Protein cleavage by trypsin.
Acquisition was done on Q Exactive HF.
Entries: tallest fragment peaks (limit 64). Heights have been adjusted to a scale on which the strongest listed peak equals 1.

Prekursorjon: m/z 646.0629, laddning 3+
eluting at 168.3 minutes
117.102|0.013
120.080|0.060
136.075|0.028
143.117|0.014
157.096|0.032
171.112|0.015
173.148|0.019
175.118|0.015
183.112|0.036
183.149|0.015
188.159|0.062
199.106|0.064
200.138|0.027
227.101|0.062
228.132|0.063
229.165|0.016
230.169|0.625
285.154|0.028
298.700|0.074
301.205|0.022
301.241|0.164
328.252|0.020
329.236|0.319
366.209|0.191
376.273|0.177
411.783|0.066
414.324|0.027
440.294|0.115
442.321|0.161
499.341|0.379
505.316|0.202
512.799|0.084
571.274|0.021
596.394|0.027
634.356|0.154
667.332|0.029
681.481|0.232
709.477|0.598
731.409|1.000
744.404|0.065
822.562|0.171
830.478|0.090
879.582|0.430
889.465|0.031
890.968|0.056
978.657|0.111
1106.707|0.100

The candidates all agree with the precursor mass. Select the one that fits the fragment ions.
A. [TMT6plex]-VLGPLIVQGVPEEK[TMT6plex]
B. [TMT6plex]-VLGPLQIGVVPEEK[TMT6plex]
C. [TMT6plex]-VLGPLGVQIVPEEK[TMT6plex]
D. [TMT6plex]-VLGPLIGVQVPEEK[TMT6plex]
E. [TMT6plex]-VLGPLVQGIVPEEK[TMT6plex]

Final answer: D, [TMT6plex]-VLGPLIGVQVPEEK[TMT6plex]. Matched b and y ions stand at 13 for A, 12 for B, 12 for C, 15 for D and 12 for E.

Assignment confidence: almost certain, 99%
Identified fragments: 143.117 = int. LG-CO, 157.096 = int. GV, 171.112 = int. LG, 199.106 = int. PE-CO, 200.138 = int. VQ-CO, 227.101 = int. PE, 228.132 = int. VQ, 230.169 = whole tag, 285.154 = int. GVQ, 301.241 = a1, 329.236 = b1, 366.209 = y4²⁺, 376.273 = y1, 414.324 = a2, 442.321 = b2, 499.341 = b3, 505.316 = y2, 596.394 = b4, 634.356 = y3, 681.481 = a5, 709.477 = b5, 731.409 = y4, 822.562 = b6, 830.478 = y5, 879.582 = b7, 978.657 = b8, 1106.707 = b9